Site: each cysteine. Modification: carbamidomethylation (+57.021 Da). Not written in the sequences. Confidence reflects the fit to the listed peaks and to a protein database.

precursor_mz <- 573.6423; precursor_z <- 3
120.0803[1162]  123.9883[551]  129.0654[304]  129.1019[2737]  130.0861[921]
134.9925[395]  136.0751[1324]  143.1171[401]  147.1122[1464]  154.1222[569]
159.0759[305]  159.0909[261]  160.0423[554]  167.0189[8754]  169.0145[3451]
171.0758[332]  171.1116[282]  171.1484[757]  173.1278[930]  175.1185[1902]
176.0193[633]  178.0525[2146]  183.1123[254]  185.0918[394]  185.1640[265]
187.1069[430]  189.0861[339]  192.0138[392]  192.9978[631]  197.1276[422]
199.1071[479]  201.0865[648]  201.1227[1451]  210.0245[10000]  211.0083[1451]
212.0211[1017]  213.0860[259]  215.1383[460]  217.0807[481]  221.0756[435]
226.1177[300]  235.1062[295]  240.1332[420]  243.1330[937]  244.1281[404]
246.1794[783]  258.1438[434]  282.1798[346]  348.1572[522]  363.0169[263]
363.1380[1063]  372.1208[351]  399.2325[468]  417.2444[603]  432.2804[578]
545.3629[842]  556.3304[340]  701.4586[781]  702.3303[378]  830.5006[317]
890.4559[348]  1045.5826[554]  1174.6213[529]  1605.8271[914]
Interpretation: ISTDKETNEGVLSVVK
Estimated probability: 99%
Modified residues: none; Molecular formula: C73H127N19O28; Explained intensity: 21%; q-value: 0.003; Organism: Homo sapiens; Order not shown by the fragments: T3-K5, T7-N8, G10-V11
Peak labels: y1 at 147.1122, y2 at 246.1794, y3++ at 173.1278, y4 at 432.2804, y5 at 545.3629, y7 at 701.4586, y8 at 830.5006, y10 at 1045.5826, y11 at 1174.6213, y15 at 1605.8271, b2 at 201.1227, y1-H2O at 129.1019, y1-NH3 at 130.0861, b2-H2O at 183.1123

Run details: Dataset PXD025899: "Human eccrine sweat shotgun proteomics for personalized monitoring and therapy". Species: Homo sapiens. Recorded for this sample: material: eccrine sweat; clinical group: healthy. The proteins were cleaved with trypsin. Acquisition instrument: Q Exactive Plus. Fragment peaks have been charge-reduced to 1+ wherever their charge could be determined.